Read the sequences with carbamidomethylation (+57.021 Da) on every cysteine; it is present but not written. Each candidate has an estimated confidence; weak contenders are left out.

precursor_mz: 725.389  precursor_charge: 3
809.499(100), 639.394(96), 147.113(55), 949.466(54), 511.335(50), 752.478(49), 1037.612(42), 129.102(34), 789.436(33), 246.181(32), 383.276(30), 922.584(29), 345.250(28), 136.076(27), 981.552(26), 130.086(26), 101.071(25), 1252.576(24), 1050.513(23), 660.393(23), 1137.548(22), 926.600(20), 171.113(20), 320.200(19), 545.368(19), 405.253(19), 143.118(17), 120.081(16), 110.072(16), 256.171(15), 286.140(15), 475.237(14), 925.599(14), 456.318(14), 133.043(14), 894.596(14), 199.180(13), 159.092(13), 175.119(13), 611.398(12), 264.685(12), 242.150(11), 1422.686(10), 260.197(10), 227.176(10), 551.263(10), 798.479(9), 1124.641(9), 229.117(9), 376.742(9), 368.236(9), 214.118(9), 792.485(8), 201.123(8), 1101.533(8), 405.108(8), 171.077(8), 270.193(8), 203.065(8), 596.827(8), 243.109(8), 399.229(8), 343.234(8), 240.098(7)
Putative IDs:
- RILQQLGLDSTCEDSIVVK - confident, 99%
Elemental formula: C92H160N26O32S; Calculated mass: 2173.1413 Da; Matched intensity: 78%; Cleavages seen: 16 of 18; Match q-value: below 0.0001; From protein: Hexokinase HKDC1 (Hkdc1, Q91W97); Protein's organism: Mus musculus; Residues whose order the peaks leave open: R1-I2, S15-I16
Matched peaks: [(147.113, "y1"), (246.181, "y2"), (345.250, "y3"), (545.368, "y5"), (660.393, "y6"), (789.436, "y7"), (949.466, "y8"), (475.237, "y8++"), (1050.513, "y9"), (1137.548, "y10"), (1252.576, "y11"), (1422.686, "y13"), (270.193, "b2"), (383.276, "b3"), (511.335, "b4"), (256.171, "b4++"), (639.394, "b5"), (320.200, "b5++"), (752.478, "b6"), (376.742, "b6++"), (809.499, "b7"), (405.253, "b7++"), (922.584, "b8"), (1037.612, "b9"), (1124.641, "b10"), (129.102, "y1-H2O"), (130.086, "y1-NH3"), (611.398, "a5"), (143.118, "int. LG-CO"), (171.113, "int. LG"), (199.180, "int. IL-CO"), (201.123, "int. SI"), (203.065, "int. DS"), (227.176, "int. IL"), (229.117, "int. LD"), (242.150, "int. LQ"), (286.140, "int. GLD"), (405.108, "int. CED"), (101.071, "imm(Q)"), (133.043, "imm(C(cam))")]

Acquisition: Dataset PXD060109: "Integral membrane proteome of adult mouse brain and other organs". The sample material stems from Mus musculus. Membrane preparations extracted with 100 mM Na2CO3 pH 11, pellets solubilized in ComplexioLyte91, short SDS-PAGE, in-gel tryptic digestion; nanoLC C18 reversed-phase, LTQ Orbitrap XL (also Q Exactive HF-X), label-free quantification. Protein digestion was performed with trypsin.